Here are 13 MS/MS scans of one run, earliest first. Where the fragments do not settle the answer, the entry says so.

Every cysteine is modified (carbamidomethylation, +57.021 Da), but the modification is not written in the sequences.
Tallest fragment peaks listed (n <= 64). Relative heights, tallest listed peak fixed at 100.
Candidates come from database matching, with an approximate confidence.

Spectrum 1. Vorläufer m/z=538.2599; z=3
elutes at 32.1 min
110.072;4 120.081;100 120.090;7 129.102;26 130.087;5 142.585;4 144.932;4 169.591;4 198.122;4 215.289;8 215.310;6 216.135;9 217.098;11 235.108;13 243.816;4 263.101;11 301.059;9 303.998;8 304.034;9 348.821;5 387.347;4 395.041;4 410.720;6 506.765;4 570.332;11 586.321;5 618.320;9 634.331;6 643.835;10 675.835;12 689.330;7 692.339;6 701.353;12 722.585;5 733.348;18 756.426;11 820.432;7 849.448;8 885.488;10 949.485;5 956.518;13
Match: FDDSKAESVM[+15.9949]RPSK
Chance of being right: 0.90
Close rivals: none found
PTMs: oxidation on M10
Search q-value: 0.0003
Precursor neutral mass: 1611.758 Da
Order not fixed by the main ion series: S4-E7, S8-V9, M10-K14
Ions assigned: 634.331 y5, 820.432 y7 +SV, 410.720 y7++, 618.320 y11++, 675.835 y12++ +D, 733.348 y13++ +D, 263.101 b2 +FD, 129.102 y1-H2O, 130.087 y1-NH3, 216.135 y2-H2O, 570.332 y5-CH4SO, 956.518 y9-CH4SO, 586.321 y11-CH4SO++, 643.835 y12-CH4SO++, 701.353 y13-CH4SO++, 235.108 a2, 120.081 imm F

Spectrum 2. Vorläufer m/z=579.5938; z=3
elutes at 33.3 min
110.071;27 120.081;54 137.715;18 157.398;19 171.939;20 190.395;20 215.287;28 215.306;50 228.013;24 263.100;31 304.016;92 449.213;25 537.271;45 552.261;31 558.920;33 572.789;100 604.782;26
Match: FDEHASESM[+15.9949]ENLRR
Chance of being right: 0.60
Close rivals: none found
Precursor neutral mass: 1735.760 Da
Ions assigned: 604.782 y10++, 449.213 y11+++ +H, 263.100 b2 +FD, 572.789 y10-CH4SO++, 110.071 imm H, 120.081 imm F

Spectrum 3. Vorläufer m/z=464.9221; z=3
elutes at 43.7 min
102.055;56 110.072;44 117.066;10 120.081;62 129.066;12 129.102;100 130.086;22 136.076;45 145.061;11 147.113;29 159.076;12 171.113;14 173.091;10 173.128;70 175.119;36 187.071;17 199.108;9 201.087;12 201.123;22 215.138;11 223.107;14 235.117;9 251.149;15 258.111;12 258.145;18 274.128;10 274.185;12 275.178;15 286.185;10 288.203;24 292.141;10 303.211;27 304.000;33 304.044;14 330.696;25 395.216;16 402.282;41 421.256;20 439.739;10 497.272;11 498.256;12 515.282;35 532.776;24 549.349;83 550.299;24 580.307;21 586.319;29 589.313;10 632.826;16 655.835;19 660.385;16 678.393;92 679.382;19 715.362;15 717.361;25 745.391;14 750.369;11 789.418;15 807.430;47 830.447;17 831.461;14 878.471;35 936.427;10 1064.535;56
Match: KSLGEAEEFVRK
Chance of being right: 0.99
Close rivals: none found
PTMs: none
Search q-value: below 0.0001
Source protein: Aspartate--tRNA(Asp/Asn) ligase (aspS, A0AAI8MMG7)
Species: Helicobacter cinaedi
Precursor neutral mass: 1391.744 Da
Order not fixed by the main ion series: G4-E5
Ions assigned: 147.113 y1 +K, 303.211 y2 +R, 402.282 y3 +V, 549.349 y4 +F, 275.178 y4++, 678.393 y5 +E, 807.430 y6 +E, 878.471 y7 +A, 439.739 y7++, 1064.535 y9 +GE, 532.776 y9++, 589.313 y10++ +L, 632.826 y11++ +S, 515.282 b5, 258.145 b5++, 586.319 b6 +A, 715.362 b7 +E, 129.102 y1-H2O, 130.086 y1-NH3, 286.185 y2-NH3, 660.385 y5-H2O, 330.696 y5-H2O++, 789.418 y6-H2O, 395.216 y6-H2O++, 580.307 y10-H2O++, 199.108 b2-NH3, 497.272 b5-H2O, 498.256 b5-NH3, 159.076 internal GE-CO, 171.113 internal LG, 173.091 internal EA-CO, 173.128 internal SL-CO, 187.071 internal GE, 201.087 internal EA, 201.123 internal SL, 102.055 imm E, 120.081 imm F

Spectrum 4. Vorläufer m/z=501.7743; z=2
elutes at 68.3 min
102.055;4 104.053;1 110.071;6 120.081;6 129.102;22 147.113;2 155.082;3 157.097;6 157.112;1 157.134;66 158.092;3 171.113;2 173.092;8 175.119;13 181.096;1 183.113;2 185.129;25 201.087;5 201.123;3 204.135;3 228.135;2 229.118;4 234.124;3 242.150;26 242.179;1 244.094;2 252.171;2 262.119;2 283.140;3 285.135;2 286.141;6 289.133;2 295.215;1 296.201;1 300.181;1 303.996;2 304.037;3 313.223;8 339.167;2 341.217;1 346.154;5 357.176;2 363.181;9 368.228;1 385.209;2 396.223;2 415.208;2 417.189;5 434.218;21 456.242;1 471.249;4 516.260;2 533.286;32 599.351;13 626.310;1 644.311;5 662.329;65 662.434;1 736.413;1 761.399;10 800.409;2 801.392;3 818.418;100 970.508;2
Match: ALGVEVAGMR
Chance of being right: 0.99
Close rivals: none found
PTMs: none
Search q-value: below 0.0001
Source protein: Dihydroorotate dehydrogenase (quinone) (pyrD, A0AAI8MMI6)
Species: Helicobacter cinaedi
Precursor neutral mass: 1001.534 Da
Order not fixed by the main ion series: A1-L2, G8-M9
Ions assigned: 175.119 y1 +R, 363.181 y3 +GM, 434.218 y4 +A, 533.286 y5 +V, 662.329 y6 +E, 761.399 y7 +V, 818.418 y8 +G, 185.129 b2 +AL, 242.150 b3 +G, 341.217 b4 +V, 158.092 y1-NH3, 289.133 y2-NH3, 346.154 y3-NH3, 417.189 y4-NH3, 516.260 y5-NH3, 800.409 y8-H2O, 801.392 y8-NH3, 157.134 a2, 313.223 a4, 129.102 internal GV-CO, 157.097 internal GV, 171.113 internal LG, 201.123 internal VE-CO, 228.135 internal VAG, 229.118 internal VE, 286.141 internal GVE, 357.176 internal EVAG, 385.209 internal GVEV, 102.055 imm E, 104.053 imm M

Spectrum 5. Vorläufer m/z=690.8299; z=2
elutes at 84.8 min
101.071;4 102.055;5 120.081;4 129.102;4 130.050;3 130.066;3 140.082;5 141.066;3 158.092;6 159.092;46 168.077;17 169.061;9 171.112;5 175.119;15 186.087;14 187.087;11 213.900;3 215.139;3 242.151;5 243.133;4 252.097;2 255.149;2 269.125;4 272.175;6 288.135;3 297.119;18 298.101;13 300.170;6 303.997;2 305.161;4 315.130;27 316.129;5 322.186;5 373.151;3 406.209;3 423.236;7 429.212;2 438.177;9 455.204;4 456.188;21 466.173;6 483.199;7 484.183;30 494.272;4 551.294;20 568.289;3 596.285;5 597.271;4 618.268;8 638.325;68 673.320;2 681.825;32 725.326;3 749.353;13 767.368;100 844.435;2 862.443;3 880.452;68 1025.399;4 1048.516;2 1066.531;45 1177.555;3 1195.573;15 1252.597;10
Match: QGEWLESGATFR
Chance of being right: 0.99
Close rivals: none found
PTMs: none
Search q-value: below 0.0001
Source protein: Acriflavine resistance protein (HCBAA847_0630, A0AAI8QGE3)
Species: Helicobacter cinaedi
Precursor neutral mass: 1379.645 Da
Order not fixed by the main ion series: none
Ions assigned: 175.119 y1 +R, 322.186 y2 +F, 423.236 y3 +T, 494.272 y4 +A, 551.294 y5 +G, 638.325 y6 +S, 767.368 y7 +E, 880.452 y8 +L, 1066.531 y9 +W, 1195.573 y10 +E, 1252.597 y11 +G, 186.087 b2 +QG, 315.130 b3 +E, 305.161 y2-NH3, 406.209 y3-NH3, 749.353 y7-H2O, 862.443 y8-H2O, 1048.516 y9-H2O, 1177.555 y10-H2O, 168.077 b2-H2O, 169.061 b2-NH3, 297.119 b3-H2O, 298.101 b3-NH3, 483.199 b4-H2O, 484.183 b4-NH3, 596.285 b5-H2O, 597.271 b5-NH3, 725.326 b6-H2O, 101.071 a1, 158.092 a2, 681.825 parent-H2O++, 215.139 internal LE-CO, 243.133 internal LE, 272.175 internal WL-CO, 288.135 internal EW-CO, 300.170 internal WL, 316.129 internal EW, 373.151 internal GEW, 429.212 internal EWL, 102.055 imm E, 120.081 imm F, 159.092 imm W

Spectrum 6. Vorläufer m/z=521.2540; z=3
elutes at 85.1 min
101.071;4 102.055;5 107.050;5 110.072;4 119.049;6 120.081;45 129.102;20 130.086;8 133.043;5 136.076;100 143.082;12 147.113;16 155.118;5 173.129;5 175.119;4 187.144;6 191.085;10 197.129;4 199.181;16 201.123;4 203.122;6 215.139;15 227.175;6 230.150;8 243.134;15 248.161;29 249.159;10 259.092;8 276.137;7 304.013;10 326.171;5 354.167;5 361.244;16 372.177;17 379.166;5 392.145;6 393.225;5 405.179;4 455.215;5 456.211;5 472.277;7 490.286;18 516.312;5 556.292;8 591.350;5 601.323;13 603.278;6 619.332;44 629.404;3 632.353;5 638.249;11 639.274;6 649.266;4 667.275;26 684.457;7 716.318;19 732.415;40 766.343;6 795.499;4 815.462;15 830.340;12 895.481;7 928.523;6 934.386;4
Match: M[+15.9949]KEDFYLEELTK
Chance of being right: 0.99
Close rivals: none found
PTMs: oxidation on M1
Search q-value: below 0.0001
Source protein: ADP/GDP-polyphosphate phosphotransferase (ppk2, A0AAI8MHA8)
Species: Helicobacter cinaedi
Precursor neutral mass: 1560.740 Da
Order not fixed by the main ion series: M1-K2, D4-F5
Ions assigned: 147.113 y1 +K, 248.161 y2 +T, 361.244 y3 +L, 490.286 y4 +E, 619.332 y5 +E, 732.415 y6 +L, 895.481 y7 +Y, 276.137 b2 +M[+15.9949]K, 405.179 b3 +E, 667.275 b5 +DF, 830.340 b6 +Y, 129.102 y1-H2O, 130.086 y1-NH3, 230.150 y2-H2O, 472.277 y4-H2O, 601.323 y5-H2O, 456.211 b4-CH4SO, 603.278 b5-CH4SO, 649.266 b5-H2O, 766.343 b6-CH4SO, 187.144 internal LT-CO, 197.129 internal LT-H2O, 215.139 internal LT, 243.134 internal LE, 259.092 internal EE, 354.167 internal LEE-H2O, 372.177 internal LEE, 392.145 internal EDF, 102.055 imm E, 120.081 imm F, 136.076 imm Y

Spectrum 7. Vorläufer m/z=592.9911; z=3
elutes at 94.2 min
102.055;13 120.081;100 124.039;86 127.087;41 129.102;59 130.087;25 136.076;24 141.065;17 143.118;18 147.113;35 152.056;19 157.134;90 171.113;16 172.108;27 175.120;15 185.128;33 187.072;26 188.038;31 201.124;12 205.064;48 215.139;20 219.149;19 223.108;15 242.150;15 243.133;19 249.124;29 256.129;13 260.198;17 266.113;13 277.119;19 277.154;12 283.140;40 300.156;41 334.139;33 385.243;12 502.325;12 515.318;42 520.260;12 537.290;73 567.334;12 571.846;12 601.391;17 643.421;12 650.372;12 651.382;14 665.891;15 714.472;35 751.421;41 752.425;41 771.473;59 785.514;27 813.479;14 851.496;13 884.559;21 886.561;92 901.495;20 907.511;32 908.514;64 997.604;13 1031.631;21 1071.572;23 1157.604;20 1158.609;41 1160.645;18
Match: GM[+15.9949]LEGIEFLGAKPSAIK
Chance of being right: 0.99
Close rivals: none found
PTMs: oxidation on M2
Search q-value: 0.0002
Source protein: Carbamoyl phosphate synthase large chain (carB, A0AAI8QGU9)
Species: Helicobacter cinaedi
Precursor neutral mass: 1775.951 Da
Order not fixed by the main ion series: G1-M2, L3-E4, G5-E7, G10-A11, P13-A15
Ions assigned: 147.113 y1 +K, 260.198 y2 +I, 515.318 y5 +PSA, 643.421 y6 +K, 771.473 y8 +GA, 884.559 y9 +L, 1031.631 y10 +F, 665.891 y13++ +GIE, 205.064 b2 +GM[+15.9949], 129.102 y1-H2O, 130.087 y1-NH3, 201.124 y4-NH3++, 141.065 b2-CH4SO, 242.150 internal LGA, 256.129 internal PSA, 300.156 internal LEG, 102.055 imm E, 120.081 imm F

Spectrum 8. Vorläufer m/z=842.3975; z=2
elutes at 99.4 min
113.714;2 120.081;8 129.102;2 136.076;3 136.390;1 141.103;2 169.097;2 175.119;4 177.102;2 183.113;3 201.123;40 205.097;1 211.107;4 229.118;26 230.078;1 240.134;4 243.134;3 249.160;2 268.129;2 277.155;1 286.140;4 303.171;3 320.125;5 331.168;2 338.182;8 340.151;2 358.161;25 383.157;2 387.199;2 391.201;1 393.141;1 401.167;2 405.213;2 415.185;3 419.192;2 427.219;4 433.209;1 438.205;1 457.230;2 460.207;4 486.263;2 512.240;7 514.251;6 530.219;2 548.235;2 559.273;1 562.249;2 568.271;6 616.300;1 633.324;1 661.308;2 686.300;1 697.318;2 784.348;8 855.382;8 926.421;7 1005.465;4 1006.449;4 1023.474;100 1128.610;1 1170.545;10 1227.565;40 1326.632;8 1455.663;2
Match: DIEVGFPAASETEYR
Chance of being right: 0.99
Close rivals: none found
PTMs: none
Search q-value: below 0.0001
Source protein: 2-isopropylmalate synthase (leuA, A0AAI8MPV0)
Species: Helicobacter cinaedi
Precursor neutral mass: 1682.780 Da
Order not fixed by the main ion series: D1-I2, T12-E13
Ions assigned: 175.119 y1 +R, 338.182 y2 +Y, 568.271 y4 +TE, 697.318 y5 +E, 784.348 y6 +S, 855.382 y7 +A, 926.421 y8 +A, 1023.474 y9 +P, 512.240 y9++, 1170.545 y10 +F, 1227.565 y11 +G, 1326.632 y12 +V, 1455.663 y13 +E, 229.118 b2 +DI, 358.161 b3 +E, 457.230 b4 +V, 514.251 b5 +G, 419.192 y7-H2O++, 1005.465 y9-H2O, 1006.449 y9-NH3, 211.107 b2-H2O, 340.151 b3-H2O, 201.123 a2, 141.103 internal PA-CO, 169.097 internal PA, 177.102 internal GF-CO, 205.097 internal GF, 240.134 internal PAA, 243.134 internal IE, 268.129 internal EVG-H2O, 286.140 internal EVG, 433.209 internal EVGF, 120.081 imm F, 136.076 imm Y

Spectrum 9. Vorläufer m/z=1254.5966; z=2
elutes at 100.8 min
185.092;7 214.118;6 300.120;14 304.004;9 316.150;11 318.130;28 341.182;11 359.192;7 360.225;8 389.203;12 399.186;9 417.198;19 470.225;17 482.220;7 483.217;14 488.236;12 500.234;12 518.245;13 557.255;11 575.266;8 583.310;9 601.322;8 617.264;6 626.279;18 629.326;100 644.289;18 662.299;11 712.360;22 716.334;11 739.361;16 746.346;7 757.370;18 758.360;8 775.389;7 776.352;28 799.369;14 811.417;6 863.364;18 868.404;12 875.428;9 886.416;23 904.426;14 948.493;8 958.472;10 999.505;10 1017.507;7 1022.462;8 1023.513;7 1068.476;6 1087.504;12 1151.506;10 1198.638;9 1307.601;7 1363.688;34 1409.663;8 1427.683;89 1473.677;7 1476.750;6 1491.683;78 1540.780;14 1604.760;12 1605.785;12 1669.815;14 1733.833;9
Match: TTDVTGSIELPSGVEM[+15.9949]VM[+15.9949]PGDNVK
Chance of being right: 0.99
Close rivals: none found
PTMs: oxidation on M16 and oxidation on M18
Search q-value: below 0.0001
Source protein: Elongation factor Tu (tuf, A0AAI8QHM7)
Species: Helicobacter cinaedi
Precursor neutral mass: 2507.179 Da
Order not fixed by the main ion series: T1-D3, P11-S12, G13-V14, P19-D21, N22-K24
Ions assigned: 360.225 y3 +NVK, 629.326 y6 +PGD, 776.352 y7 +M[+15.9949], 875.428 y8 +V, 1022.462 y9 +M[+15.9949], 1151.506 y10 +E, 1307.601 y12 +GV, 1491.683 y14 +PS, 746.346 y14++, 1604.760 y15 +L, 318.130 b3 +TTD, 417.198 b4 +V, 518.245 b5 +T, 575.266 b6 +G, 662.299 b7 +S, 775.389 b8 +I, 904.426 b9 +E, 1017.507 b10 +L, 712.360 y7-CH4SO, 1087.504 y10-CH4SO, 1427.683 y14-CH4SO, 1473.677 y14-H2O, 1669.815 y16-CH4SO, 958.472 y18-H2O++, 185.092 b2-H2O, 300.120 b3-H2O, 399.186 b4-H2O, 500.234 b5-H2O, 557.255 b6-H2O, 644.289 b7-H2O, 757.370 b8-H2O, 886.416 b9-H2O, 999.505 b10-H2O, 389.203 a4, 214.118 internal NV, 316.150 internal TDV, 341.182 internal PSGV, 359.192 internal TGSI, 470.225 internal PSGVE, 483.217 internal PGDNV, 617.264 internal PSGVEM[+15.9949]

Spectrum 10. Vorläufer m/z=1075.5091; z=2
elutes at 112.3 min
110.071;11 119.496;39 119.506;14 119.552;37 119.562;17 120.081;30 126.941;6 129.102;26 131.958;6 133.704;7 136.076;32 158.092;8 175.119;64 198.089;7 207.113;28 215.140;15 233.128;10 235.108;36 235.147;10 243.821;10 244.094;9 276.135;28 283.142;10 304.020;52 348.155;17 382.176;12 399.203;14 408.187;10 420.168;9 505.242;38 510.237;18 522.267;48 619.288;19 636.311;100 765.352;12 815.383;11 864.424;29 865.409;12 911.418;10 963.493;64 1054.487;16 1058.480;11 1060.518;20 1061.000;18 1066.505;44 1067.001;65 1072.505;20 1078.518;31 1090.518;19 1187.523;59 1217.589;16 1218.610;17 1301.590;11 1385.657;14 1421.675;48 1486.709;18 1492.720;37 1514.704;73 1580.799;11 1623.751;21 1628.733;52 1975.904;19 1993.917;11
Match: SFFQMAGFRDVVENPYSR
Chance of being right: 0.99
Close rivals: none found
PTMs: none
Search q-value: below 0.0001
Precursor neutral mass: 2149.004 Da
Order not fixed by the main ion series: S1-F2, M5-R9, P15-S17
Ions assigned: 175.119 y1 +R, 522.267 y4 +PYS, 636.311 y5 +N, 765.352 y6 +E, 864.424 y7 +V, 963.493 y8 +V, 1078.518 y9 +D, 235.108 b2 +SF, 382.176 b3 +F, 510.237 b4 +Q, 1072.505 b9, 1187.523 b10 +D, 1385.657 b12 +VV, 1514.704 b13 +E, 1628.733 b14 +N, 1975.904 b17 +PYS, 158.092 y1-NH3, 408.187 y3-NH3, 505.242 y4-NH3, 619.288 y5-NH3, 1060.518 y9-H2O, 1217.589 y10-NH3, 1421.675 y12-NH3, 1492.720 y13-NH3, 1623.751 y14-NH3, 1054.487 b9-H2O, 207.113 a2, 1486.709 a13, 1066.505 parent-H2O++, 1067.001 parent-NH3++, 244.094 internal EN, 276.135 internal FQ, 348.155 internal PYS, 120.081 imm F, 136.076 imm Y

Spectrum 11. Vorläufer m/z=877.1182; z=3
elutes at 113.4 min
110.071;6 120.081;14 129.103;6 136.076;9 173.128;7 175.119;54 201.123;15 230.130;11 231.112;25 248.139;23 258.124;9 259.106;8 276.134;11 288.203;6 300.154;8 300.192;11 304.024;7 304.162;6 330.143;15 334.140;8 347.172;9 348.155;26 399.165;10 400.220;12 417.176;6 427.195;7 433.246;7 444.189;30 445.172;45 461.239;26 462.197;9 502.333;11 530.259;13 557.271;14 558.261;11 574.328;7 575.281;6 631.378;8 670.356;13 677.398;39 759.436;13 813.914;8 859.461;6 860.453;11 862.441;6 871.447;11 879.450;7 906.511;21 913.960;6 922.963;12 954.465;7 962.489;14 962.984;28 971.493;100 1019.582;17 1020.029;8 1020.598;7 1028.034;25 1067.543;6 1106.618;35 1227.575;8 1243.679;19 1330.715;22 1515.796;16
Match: QFADILPSNQGQSHSLFQETLLR
Chance of being right: 0.99
Close rivals: none found
PTMs: none
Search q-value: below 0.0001
Precursor neutral mass: 2628.333 Da
Order not fixed by the main ion series: Q1-F2, N9-Q10, G11-Q12, T20-L21
Ions assigned: 175.119 y1 +R, 288.203 y2 +L, 502.333 y4 +TL, 631.378 y5 +E, 759.436 y6 +Q, 906.511 y7 +F, 1019.582 y8 +L, 1106.618 y9 +S, 1243.679 y10 +H, 1330.715 y11 +S, 1515.796 y13 +GQ, 879.450 y15++ +NQ, 922.963 y16++ +S, 971.493 y17++ +P, 1028.034 y18++ +L, 276.134 b2 +QF, 347.172 b3 +A, 462.197 b4 +D, 575.281 b5 +I, 813.914 y14-NH3++, 913.960 y16-H2O++, 962.489 y17-H2O++, 962.984 y17-NH3++, 258.124 b2-H2O, 259.106 b2-NH3, 330.143 b3-NH3, 444.189 b4-H2O, 445.172 b4-NH3, 557.271 b5-H2O, 558.261 b5-NH3, 670.356 b6-H2O, 248.139 a2, 871.447 parent-NH3+++, 173.128 internal SL-CO, 201.123 internal SL, 300.154 internal ADI, 334.140 internal FAD, 427.195 internal PSNQ, 110.071 imm H, 120.081 imm F

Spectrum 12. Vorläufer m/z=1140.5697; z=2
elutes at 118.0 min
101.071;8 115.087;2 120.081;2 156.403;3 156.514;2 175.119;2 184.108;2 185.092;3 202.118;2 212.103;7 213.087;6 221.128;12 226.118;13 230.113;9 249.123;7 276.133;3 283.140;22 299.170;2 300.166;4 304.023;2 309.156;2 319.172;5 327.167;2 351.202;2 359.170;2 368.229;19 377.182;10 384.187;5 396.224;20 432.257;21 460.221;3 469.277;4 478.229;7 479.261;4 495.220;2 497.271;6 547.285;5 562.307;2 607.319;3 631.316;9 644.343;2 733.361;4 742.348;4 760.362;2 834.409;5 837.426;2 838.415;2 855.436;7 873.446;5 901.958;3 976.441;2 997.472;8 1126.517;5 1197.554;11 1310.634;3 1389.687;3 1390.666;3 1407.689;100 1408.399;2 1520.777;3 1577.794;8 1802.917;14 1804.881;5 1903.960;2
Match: TFQTPQGIPIAEYTWDLGSR
Chance of being right: 0.99
Close rivals: none found
PTMs: none
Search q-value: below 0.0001
Precursor neutral mass: 2279.125 Da
Order not fixed by the main ion series: T1-F2, P5-Q6, G18-S19
Ions assigned: 175.119 y1 +R, 319.172 y3 +GS, 432.257 y4 +L, 547.285 y5 +D, 733.361 y6 +W, 834.409 y7 +T, 997.472 y8 +Y, 1126.517 y9 +E, 1197.554 y10 +A, 1310.634 y11 +I, 1407.689 y12 +P, 1520.777 y13 +I, 1577.794 y14 +G, 1802.917 y16 +PQ, 901.958 y16++, 1903.960 y17 +T, 249.123 b2 +TF, 377.182 b3 +Q, 478.229 b4 +T, 760.362 b7 +PQG, 873.446 b8 +I, 1389.687 y12-H2O, 1390.666 y12-NH3, 359.170 b3-H2O, 460.221 b4-H2O, 742.348 b7-H2O, 855.436 b8-H2O, 221.128 a2, 202.118 internal QT-CO, 212.103 internal QT-H2O, 226.118 internal PQ, 230.113 internal QT, 276.133 internal FQ, 283.140 internal PQG, 299.170 internal QGI, 309.156 internal QTP-H2O, 327.167 internal QTP, 384.187 internal TPQG, 396.224 internal PQGI, 101.071 imm Q, 120.081 imm F

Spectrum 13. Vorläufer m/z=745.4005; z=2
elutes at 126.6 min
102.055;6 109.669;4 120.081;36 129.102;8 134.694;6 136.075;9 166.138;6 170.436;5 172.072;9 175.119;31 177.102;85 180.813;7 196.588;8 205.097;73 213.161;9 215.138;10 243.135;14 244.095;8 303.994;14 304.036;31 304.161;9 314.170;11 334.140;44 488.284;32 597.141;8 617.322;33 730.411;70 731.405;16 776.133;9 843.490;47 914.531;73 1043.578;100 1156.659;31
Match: GFEIEALIEAIER
Chance of being right: 0.99
Close rivals: none found
PTMs: none
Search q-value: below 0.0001
Precursor neutral mass: 1488.786 Da
Order not fixed by the main ion series: G1-F2, A10-I11
Ions assigned: 175.119 y1 +R, 304.161 y2 +E, 488.284 y4 +AI, 617.322 y5 +E, 730.411 y6 +I, 843.490 y7 +L, 914.531 y8 +A, 1043.578 y9 +E, 1156.659 y10 +I, 205.097 b2 +GF, 334.140 b3 +E, 177.102 a2, 215.138 internal EI-CO, 243.135 internal EI, 314.170 internal IEA, 102.055 imm E, 120.081 imm F

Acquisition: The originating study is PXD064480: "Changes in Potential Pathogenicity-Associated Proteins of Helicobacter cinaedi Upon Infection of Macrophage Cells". Derived from Helicobacter cinaedi CCUG 18818 = ATCC BAA-847. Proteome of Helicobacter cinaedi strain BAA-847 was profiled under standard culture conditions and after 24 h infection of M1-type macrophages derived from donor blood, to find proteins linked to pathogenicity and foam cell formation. Bacterial cells lysed in SDS/urea, reduced with DTT, alkylated with iodoacetamide, trypsin digested, StageTip desalted; nanoLC on 50 cm C18 column, Q Exactive HF-X DDA top-15 HCD; Mascot and X! Tandem search. Sample details: strain: ATCC BAA-847. Proteolysis was carried out with trypsin.